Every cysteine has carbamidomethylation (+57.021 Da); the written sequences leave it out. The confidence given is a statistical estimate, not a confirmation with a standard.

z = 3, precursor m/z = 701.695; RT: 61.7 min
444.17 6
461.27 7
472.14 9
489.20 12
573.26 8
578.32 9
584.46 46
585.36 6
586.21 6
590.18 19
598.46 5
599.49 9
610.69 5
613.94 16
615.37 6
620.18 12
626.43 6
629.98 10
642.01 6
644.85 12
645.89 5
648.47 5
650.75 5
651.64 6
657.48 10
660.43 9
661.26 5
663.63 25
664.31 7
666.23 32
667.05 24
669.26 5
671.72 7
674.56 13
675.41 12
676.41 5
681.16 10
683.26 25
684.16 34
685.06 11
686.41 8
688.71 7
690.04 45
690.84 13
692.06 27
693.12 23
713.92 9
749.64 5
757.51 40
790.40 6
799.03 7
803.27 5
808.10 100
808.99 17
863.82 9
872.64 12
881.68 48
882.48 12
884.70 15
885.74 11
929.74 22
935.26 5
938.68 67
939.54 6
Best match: GGINFTSTVANTHLDLDTVK [0.99]
Chemical formula: C91H147N25O32 | Monoisotopic mass: 2102.0644 Da | Explained intensity: 43% | Bond coverage: 9 of 19 | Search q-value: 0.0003 | Observed mass: 2102.063 Da | Order taken from the database: G1-I3, T8-V9, N11-H13, D15-K20
Interpreted peaks:
444.17 → y4-H2O+
472.14 → b5-NH3+
489.20 → b5+
578.32 → y10++
590.18 → b6+
613.94 → y11++
650.75 → b13++
663.63 → y12++ or y18+++
690.04 → y6+
690.84 → y6+ isotope
713.92 → y13++
757.51 → y14++
803.27 → y7+
808.10 → y15++
881.68 → y16++
938.68 → y17++

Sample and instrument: Digestion: trypsin. Which fragmentation method? CID. Low-resolution MS/MS; allow 0.5 m/z on fragment masses.